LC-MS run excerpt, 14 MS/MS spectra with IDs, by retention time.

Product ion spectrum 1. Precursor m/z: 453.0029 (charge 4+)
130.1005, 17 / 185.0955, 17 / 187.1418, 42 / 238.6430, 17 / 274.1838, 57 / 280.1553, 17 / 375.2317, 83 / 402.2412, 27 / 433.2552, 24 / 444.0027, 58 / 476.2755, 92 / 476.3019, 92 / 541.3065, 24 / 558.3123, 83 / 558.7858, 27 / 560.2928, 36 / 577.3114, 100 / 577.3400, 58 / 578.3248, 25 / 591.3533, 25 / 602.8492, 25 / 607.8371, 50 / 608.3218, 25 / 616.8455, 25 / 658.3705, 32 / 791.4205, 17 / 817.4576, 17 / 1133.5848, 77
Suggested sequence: ITQVQKHPNSVTTTVR
Probability correct: 90%
Matched peaks:
m/z 187.1418: a2
m/z 238.6430: y4(2+)
m/z 274.1838: y2
m/z 375.2317: y3
m/z 476.2755: y4
m/z 558.3123: b10-H2O(2+)
m/z 558.7858: b10-NH3(2+)
m/z 560.2928: y5-NH3
m/z 577.3400: y5
m/z 607.8371: b11-H2O(2+)
m/z 608.3218: b11-NH3(2+)
m/z 616.8455: b11(2+)
m/z 658.3705: b12-H2O(2+)
m/z 817.4576: b7-H2O
m/z 1133.5848: b10

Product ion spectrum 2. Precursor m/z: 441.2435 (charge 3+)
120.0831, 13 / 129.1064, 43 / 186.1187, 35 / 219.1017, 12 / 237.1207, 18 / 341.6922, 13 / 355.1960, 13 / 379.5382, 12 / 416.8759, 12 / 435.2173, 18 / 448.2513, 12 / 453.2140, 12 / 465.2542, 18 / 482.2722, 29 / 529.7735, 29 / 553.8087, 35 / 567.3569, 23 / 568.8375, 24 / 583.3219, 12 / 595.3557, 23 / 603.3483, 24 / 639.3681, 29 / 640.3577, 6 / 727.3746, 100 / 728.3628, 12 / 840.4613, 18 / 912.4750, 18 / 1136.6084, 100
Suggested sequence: GKPQALSGDAHLK
Probability correct: 90%
Matched peaks:
m/z 379.5382: y11(3+)
m/z 482.2722: b5
m/z 583.3219: y5
m/z 595.3557: b6
m/z 727.3746: y7
m/z 840.4613: y8
m/z 1136.6084: y11

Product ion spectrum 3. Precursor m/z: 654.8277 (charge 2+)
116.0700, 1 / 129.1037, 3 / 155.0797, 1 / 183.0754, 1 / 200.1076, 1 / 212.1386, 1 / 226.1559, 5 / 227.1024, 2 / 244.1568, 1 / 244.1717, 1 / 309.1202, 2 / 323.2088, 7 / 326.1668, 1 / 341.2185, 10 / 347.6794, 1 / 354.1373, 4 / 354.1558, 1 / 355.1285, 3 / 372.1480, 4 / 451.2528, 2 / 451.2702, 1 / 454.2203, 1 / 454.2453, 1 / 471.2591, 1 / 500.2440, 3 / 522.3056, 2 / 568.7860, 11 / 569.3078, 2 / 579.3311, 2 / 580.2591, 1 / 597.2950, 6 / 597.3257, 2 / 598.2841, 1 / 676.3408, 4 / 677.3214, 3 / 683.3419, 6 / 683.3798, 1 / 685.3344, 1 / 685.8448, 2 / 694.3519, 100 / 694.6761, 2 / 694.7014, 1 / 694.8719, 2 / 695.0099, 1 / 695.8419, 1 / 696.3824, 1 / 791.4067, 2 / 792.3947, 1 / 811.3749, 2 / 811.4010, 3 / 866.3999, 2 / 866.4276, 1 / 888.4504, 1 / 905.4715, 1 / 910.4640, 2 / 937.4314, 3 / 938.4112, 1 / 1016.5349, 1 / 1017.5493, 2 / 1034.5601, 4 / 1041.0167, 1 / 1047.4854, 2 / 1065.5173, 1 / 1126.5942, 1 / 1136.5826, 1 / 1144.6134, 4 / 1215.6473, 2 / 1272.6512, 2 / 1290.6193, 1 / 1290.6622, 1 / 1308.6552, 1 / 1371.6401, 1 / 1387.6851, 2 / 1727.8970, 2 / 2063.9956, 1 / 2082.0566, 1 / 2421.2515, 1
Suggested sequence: TAPEVQPDAPQR
Probability correct: 90%
Matched peaks:
m/z 155.0797: b2-H2O
m/z 454.2453: y4-NH3
m/z 471.2591: y4
m/z 568.7860: y10(2+)
m/z 683.3419: y6
m/z 811.4010: y7
m/z 910.4640: y8
m/z 1136.5826: y10

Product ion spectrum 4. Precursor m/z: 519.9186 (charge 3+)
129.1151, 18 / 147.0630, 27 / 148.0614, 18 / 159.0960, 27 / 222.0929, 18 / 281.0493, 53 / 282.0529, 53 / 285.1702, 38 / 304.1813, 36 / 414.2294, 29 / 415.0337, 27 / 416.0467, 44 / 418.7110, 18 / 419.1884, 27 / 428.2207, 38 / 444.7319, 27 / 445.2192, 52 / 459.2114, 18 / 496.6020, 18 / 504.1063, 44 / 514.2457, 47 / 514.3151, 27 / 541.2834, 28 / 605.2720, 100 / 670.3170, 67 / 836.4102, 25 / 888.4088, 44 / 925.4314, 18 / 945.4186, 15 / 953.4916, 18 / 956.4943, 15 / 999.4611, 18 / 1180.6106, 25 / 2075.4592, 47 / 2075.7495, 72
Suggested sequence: RQQQEPSVWDER
Probability correct: 90%
Matched peaks:
m/z 129.1151: a1
m/z 285.1702: b2
m/z 418.7110: b7-H2O(2+)
m/z 419.1884: y3
m/z 514.2457: precursor-NH3(3+)
m/z 541.2834: b4
m/z 605.2720: y4
m/z 670.3170: b5
m/z 836.4102: b7-H2O
m/z 888.4088: y7
m/z 953.4916: b8
m/z 999.4611: y8-H2O

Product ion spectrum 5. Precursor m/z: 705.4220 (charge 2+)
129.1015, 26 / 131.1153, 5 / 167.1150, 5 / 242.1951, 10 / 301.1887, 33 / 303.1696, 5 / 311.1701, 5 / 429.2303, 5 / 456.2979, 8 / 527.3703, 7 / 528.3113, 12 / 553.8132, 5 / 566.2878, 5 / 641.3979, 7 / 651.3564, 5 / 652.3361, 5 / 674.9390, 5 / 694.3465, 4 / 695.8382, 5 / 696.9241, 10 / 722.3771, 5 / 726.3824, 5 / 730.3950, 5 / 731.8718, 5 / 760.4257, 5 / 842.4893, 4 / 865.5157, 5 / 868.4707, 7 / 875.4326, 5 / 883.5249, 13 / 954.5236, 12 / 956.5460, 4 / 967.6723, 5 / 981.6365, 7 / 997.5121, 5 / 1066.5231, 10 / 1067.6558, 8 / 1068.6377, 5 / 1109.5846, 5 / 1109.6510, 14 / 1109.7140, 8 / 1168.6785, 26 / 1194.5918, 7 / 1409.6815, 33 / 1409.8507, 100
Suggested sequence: LKTIANQIVQPGK
Probability correct: 90%
Matched peaks:
m/z 129.1015: y1-H2O
m/z 301.1887: y3
m/z 528.3113: y5
m/z 641.3979: b6
m/z 696.9241: precursor-NH3(2+)
m/z 865.5157: b8-NH3
m/z 954.5236: y9
m/z 1109.6510: b10
m/z 1168.6785: y11
m/z 1409.8507: precursor

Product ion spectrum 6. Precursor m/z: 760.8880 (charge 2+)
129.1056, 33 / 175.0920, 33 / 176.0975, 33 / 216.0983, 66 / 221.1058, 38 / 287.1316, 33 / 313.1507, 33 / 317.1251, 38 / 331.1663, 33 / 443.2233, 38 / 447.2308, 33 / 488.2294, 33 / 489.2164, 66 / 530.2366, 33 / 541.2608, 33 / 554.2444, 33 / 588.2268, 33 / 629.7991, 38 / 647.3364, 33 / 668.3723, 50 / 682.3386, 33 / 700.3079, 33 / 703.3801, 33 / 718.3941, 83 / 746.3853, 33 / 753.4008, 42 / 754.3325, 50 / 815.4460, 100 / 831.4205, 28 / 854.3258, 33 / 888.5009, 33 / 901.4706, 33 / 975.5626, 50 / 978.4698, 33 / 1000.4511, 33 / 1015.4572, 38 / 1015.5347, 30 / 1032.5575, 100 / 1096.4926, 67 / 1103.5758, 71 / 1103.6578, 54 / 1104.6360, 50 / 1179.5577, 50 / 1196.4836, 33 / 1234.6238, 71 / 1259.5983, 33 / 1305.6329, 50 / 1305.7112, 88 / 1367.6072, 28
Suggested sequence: SQAMAGSGLGASGVLSK
Probability correct: 90%
Matched peaks:
m/z 216.0983: b2
m/z 287.1316: b3
m/z 489.2164: b5
m/z 718.3941: y8
m/z 888.5009: y10
m/z 975.5626: y11
m/z 1000.4511: b12-H2O
m/z 1015.5347: y12-NH3
m/z 1032.5575: y12
m/z 1103.5758: y13
m/z 1234.6238: y14

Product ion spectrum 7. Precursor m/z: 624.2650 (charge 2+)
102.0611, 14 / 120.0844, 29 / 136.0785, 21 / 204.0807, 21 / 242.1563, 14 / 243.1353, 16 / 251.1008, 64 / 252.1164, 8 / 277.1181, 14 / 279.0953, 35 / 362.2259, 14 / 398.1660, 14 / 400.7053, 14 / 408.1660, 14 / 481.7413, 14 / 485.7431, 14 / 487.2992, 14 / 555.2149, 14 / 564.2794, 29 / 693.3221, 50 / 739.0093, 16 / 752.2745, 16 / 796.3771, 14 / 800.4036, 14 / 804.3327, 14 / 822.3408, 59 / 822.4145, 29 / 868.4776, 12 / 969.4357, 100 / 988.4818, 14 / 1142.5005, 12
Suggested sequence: DYFEEGMSAAK
Probability correct: 90%
Matched peaks:
m/z 136.0785: immonium Y
m/z 251.1008: a2
m/z 277.1181: int FE
m/z 279.0953: b2
m/z 398.1660: a3
m/z 555.2149: b4
m/z 564.2794: y6
m/z 693.3221: y7
m/z 969.4357: y9

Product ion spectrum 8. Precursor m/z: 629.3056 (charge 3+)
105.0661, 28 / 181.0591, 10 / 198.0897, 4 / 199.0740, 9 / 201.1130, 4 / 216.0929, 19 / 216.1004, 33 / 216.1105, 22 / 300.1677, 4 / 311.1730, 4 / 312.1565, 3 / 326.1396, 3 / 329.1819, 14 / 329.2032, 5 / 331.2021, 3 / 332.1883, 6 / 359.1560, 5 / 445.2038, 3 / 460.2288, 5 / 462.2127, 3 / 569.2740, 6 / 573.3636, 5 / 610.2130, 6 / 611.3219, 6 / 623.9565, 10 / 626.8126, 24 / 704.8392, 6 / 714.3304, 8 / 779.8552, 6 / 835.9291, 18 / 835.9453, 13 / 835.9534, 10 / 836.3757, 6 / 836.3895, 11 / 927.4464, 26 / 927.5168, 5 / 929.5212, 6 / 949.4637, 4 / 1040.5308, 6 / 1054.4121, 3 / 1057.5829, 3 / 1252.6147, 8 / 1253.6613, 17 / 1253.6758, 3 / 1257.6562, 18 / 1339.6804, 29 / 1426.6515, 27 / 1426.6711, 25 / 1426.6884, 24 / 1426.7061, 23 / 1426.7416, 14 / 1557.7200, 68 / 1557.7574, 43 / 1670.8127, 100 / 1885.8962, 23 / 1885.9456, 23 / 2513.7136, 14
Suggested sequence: SQLMSSPDLGHDLSSVGR
Probability correct: 90%
Matched peaks:
m/z 198.0897: b2-H2O
m/z 199.0740: b2-NH3
m/z 201.1130: y4-NH3(2+)
m/z 216.1004: b2
m/z 311.1730: b3-H2O
m/z 312.1565: b3-NH3
m/z 329.1819: b3
m/z 460.2288: b4
m/z 626.8126: y12(2+)
m/z 704.8392: y14-H2O(2+)
m/z 927.4464: y9
m/z 1040.5308: y10
m/z 1252.6147: y12
m/z 1339.6804: y13
m/z 1426.6884: y14
m/z 1557.7200: y15
m/z 1670.8127: y16
m/z 1885.8962: precursor

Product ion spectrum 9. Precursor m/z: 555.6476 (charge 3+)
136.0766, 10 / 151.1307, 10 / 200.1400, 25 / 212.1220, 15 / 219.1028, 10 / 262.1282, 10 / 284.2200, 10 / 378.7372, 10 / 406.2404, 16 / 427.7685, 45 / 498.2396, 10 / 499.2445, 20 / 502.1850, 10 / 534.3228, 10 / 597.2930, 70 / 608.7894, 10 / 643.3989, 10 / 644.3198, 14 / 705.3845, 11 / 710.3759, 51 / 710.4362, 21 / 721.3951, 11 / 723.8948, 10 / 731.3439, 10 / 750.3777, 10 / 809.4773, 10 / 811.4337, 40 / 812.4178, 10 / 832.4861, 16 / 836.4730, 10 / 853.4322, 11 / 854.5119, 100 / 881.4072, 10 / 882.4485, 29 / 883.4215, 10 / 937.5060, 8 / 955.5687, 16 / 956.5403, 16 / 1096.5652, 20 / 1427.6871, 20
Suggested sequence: REPDVITPNGLNVIK
Probability correct: 90%
Matched peaks:
m/z 498.2396: b4
m/z 597.2930: b5
m/z 710.3759: b6
m/z 811.4337: b7
m/z 854.5119: y8
m/z 955.5687: y9

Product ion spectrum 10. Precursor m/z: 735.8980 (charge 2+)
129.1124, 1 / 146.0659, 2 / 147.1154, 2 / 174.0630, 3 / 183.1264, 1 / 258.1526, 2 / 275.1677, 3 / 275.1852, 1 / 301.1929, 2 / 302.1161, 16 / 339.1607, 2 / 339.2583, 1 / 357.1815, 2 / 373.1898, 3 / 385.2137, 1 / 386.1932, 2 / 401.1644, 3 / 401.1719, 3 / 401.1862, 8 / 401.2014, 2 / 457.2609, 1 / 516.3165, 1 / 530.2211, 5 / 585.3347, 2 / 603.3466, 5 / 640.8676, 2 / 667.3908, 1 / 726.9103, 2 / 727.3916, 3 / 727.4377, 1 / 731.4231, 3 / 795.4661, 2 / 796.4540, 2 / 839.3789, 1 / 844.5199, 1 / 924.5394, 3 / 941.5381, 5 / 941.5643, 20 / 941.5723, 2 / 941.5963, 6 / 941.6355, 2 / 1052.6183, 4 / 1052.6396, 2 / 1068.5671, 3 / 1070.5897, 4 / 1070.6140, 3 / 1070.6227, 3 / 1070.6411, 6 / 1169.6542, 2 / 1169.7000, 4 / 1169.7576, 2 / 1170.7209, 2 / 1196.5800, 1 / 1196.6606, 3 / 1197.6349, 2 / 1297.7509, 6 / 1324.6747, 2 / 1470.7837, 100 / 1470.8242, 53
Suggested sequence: [+42.0106]-MQVEPLKSLQQK
Probability correct: 99%
Matched peaks:
m/z 146.0659: a1
m/z 147.1154: y1
m/z 275.1677: y2
m/z 302.1161: b2
m/z 373.1898: a3
m/z 401.1862: b3
m/z 516.3165: y4
m/z 530.2211: b4
m/z 585.3347: y5-H2O
m/z 603.3466: y5
m/z 640.8676: y11-NH3(2+)
m/z 726.9103: precursor-H2O(2+)
m/z 727.3916: precursor-NH3(2+)
m/z 844.5199: y7
m/z 924.5394: y8-NH3
m/z 941.5723: y8
m/z 1052.6183: y9-H2O
m/z 1068.5671: b9
m/z 1070.6227: y9
m/z 1169.7000: y10
m/z 1297.7509: y11
m/z 1324.6747: b11

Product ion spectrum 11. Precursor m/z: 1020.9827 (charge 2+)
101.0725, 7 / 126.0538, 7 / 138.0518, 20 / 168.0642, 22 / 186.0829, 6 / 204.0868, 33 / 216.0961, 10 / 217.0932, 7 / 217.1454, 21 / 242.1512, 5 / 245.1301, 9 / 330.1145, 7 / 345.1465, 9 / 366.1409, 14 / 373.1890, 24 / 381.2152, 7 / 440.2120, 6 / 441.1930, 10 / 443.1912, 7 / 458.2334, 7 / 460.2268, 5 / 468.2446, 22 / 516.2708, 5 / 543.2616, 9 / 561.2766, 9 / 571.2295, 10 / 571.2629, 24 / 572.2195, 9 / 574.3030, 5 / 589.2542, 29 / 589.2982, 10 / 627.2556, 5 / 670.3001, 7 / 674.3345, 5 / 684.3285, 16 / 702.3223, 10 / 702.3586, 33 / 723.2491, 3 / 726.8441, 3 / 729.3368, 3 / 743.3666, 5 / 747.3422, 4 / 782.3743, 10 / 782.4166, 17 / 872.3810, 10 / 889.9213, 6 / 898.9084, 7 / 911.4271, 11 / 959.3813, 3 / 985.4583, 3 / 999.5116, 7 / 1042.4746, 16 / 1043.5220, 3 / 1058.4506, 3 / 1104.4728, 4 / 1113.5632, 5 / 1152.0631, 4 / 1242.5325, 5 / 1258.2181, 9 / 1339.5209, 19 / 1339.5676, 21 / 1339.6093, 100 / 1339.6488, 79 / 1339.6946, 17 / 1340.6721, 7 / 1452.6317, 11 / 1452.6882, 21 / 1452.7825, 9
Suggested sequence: MIQSELPEAMEGSAVSYAK
Probability correct: 99%
Matched peaks:
m/z 216.0961: int QS
m/z 245.1301: b2
m/z 373.1890: b3
m/z 381.2152: y3
m/z 443.1912: b4-NH3
m/z 460.2268: b4
m/z 468.2446: y4
m/z 571.2629: b5-H2O
m/z 589.2542: b5
m/z 670.3001: y13(2+)
m/z 684.3285: b6-H2O
m/z 702.3586: b6
m/z 726.8441: y14(2+)
m/z 782.3743: b7-NH3
m/z 782.4166: y8
m/z 889.9213: y17-H2O(2+)
m/z 898.9084: y17(2+)
m/z 911.4271: b8-NH3
m/z 1042.4746: y10
m/z 1242.5325: b11-NH3
m/z 1339.6093: y13
m/z 1452.6882: y14

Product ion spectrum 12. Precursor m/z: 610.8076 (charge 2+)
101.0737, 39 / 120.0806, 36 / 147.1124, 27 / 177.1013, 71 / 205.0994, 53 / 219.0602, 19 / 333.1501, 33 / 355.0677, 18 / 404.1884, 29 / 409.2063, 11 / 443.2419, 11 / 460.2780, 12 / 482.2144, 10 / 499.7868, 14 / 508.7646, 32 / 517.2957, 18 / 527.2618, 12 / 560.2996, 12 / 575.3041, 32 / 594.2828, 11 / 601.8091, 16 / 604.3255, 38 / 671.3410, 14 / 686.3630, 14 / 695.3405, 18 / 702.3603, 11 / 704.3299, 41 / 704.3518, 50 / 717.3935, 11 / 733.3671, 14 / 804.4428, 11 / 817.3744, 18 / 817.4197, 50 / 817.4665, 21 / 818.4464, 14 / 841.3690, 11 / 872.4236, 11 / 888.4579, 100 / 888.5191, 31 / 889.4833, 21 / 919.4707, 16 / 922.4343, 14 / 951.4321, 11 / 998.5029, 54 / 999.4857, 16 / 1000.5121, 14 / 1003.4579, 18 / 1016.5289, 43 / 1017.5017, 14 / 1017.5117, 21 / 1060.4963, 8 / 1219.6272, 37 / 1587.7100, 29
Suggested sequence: GFQALEDELAK
Probability correct: 99%
Matched peaks:
m/z 120.0806: immonium F
m/z 147.1124: y1
m/z 177.1013: a2
m/z 205.0994: b2
m/z 333.1501: b3
m/z 404.1884: b4
m/z 443.2419: y4-NH3
m/z 460.2780: y4
m/z 508.7646: y9(2+)
m/z 575.3041: y5
m/z 601.8091: precursor-H2O(2+)
m/z 704.3518: y6
m/z 817.4197: y7
m/z 888.4579: y8
m/z 998.5029: y9-H2O
m/z 999.4857: y9-NH3
m/z 1003.4579: b9
m/z 1016.5289: y9

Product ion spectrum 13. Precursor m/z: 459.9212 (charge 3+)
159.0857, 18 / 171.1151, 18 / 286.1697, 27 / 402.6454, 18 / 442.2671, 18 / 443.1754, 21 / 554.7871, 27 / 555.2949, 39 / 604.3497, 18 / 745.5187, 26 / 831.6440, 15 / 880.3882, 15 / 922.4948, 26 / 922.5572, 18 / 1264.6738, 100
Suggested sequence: LGVWFTEELKR
Probability correct: 90%
Matched peaks:
m/z 171.1151: b2
m/z 554.7871: y8(2+)
m/z 922.4948: y7
m/z 1264.6738: y10

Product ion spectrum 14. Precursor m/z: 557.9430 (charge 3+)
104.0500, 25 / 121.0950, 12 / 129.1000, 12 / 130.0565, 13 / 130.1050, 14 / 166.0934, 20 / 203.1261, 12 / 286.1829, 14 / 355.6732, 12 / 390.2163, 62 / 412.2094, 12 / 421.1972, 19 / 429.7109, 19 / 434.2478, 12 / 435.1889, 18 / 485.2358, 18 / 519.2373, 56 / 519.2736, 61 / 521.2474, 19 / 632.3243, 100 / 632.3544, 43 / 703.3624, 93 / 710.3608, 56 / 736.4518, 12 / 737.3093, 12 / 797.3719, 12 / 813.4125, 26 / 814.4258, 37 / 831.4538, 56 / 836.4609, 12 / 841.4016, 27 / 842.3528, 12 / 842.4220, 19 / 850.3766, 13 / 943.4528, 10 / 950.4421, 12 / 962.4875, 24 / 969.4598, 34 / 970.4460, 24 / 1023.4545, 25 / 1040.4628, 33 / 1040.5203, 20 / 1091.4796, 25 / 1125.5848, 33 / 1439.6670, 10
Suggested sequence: FKASEFMQALESQR
Probability correct: 90%
Matched peaks:
m/z 104.0500: immonium M
m/z 355.6732: b6(2+)
m/z 390.2163: y3
m/z 421.1972: b7(2+)
m/z 434.2478: b4
m/z 485.2358: b8(2+)
m/z 632.3243: y5
m/z 703.3624: y6
m/z 710.3608: b6
m/z 813.4125: y7-H2O
m/z 814.4258: y7-NH3
m/z 831.4538: y7
m/z 841.4016: b7
m/z 962.4875: y8
m/z 969.4598: b8
m/z 1023.4545: b9-NH3
m/z 1040.5203: b9

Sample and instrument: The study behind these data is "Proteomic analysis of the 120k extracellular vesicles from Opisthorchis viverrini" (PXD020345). Sample species: Opisthorchis viverrini. The study characterises the proteome of purified 120k extracellular vesicles secreted by adult Opisthorchis viverrini liver flukes. The vesicles were split by sequential extraction into surface peptides released by trypsin shaving, intravesicular cargo proteins and membrane proteins. Cargo and membrane proteins were each run on a gel and cut into five slices. The sample: material: 120k extracellular vesicles from adult worm excretory/secretory products; medium: RPMI 1640 with 1% glucose; extract: surface peptides (trypsin shaving). Cleaved with trypsin. Instrument of acquisition: TripleTOF 6600.